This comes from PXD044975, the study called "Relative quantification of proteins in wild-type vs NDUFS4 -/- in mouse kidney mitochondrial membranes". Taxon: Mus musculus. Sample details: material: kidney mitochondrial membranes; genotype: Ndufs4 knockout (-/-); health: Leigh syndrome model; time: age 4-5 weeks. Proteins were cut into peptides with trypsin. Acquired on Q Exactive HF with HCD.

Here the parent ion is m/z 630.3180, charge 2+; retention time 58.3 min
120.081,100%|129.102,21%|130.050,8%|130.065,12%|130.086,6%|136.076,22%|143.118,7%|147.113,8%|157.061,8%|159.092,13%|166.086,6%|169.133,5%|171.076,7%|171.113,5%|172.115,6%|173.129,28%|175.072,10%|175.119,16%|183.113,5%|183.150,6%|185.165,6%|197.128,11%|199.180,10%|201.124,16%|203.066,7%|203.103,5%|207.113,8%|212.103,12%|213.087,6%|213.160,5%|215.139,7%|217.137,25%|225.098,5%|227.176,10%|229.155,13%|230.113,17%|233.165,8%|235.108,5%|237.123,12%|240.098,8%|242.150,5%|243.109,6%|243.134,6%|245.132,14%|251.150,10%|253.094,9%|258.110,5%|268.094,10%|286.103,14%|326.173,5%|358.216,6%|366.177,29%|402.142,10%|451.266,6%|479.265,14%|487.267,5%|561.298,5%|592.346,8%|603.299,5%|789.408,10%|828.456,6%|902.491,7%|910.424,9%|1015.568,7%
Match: DSTQLLDHLFA, likely, 75%
Measured neutral mass: 1258.621 Da
Annotated peaks: 120.081 immonium F; 175.072 a2; 203.066 b2; 237.123 y2; 286.103 b3-H2O; 366.177 internal LDH; 487.267 y4; 828.456 y7; 910.424 b8